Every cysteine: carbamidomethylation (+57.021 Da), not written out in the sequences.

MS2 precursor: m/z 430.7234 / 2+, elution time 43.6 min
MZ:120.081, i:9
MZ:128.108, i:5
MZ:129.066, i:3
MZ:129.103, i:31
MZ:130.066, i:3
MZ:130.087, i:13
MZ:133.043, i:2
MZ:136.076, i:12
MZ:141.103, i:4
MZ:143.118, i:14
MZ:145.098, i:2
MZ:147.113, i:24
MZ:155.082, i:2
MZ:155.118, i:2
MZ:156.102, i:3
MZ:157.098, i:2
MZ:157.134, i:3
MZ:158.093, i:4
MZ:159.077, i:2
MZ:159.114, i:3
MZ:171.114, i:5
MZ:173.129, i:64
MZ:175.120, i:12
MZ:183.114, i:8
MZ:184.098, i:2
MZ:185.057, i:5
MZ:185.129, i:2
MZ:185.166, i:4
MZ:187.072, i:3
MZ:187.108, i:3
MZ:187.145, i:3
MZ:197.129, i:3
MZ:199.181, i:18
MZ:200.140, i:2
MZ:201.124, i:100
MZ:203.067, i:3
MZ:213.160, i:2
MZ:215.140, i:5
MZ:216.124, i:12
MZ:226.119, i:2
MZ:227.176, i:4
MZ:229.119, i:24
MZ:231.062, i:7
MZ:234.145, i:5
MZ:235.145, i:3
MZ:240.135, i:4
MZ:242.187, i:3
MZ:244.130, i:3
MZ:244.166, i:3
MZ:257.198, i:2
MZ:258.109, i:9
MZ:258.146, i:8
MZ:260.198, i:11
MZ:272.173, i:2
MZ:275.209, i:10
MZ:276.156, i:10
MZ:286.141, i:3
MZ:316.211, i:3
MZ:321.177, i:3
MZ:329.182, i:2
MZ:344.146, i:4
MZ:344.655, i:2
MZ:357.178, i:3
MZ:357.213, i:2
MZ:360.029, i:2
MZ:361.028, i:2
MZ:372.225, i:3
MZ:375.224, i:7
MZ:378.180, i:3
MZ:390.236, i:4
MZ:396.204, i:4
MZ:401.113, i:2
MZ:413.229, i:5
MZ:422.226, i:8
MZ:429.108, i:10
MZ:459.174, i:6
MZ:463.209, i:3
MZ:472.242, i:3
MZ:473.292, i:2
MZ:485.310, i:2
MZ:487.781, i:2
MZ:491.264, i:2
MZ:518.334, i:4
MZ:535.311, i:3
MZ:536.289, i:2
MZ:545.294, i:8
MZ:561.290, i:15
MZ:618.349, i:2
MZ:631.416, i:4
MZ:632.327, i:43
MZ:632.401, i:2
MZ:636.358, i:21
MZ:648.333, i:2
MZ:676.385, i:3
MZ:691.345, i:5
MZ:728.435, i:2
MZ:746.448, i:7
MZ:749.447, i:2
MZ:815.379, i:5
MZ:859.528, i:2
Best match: DLAGEVEK
Conf.: 99%
PTMs: none
Share of listed intensity explained: 40%
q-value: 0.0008
Organism: Homo sapiens
Observed mass: 859.432 Da
Order not shown by the fragments: D1-L2
Identified fragments:
mz,ion
129.103,y1-H2O
130.087,y1-NH3
147.113,y1
201.124,a2
229.119,b2
258.109,int(AGE)
258.146,y2-H2O
276.156,y2
286.141,int(GEV)
329.182,a4
357.178,b4
357.213,y3-H2O
375.224,y3
561.290,y5
632.327,y6

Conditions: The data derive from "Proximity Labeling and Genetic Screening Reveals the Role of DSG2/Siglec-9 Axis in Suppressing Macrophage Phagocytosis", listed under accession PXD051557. Material from Homo sapiens was analysed. Conditions of this sample: strain: A375 melanoma cell line; material: cells; extract: streptavidin enrichment of biotinylated proteins. Digestion: trypsin. Tandem mass spectra were obtained on Q Exactive by means of HCD fragmentation.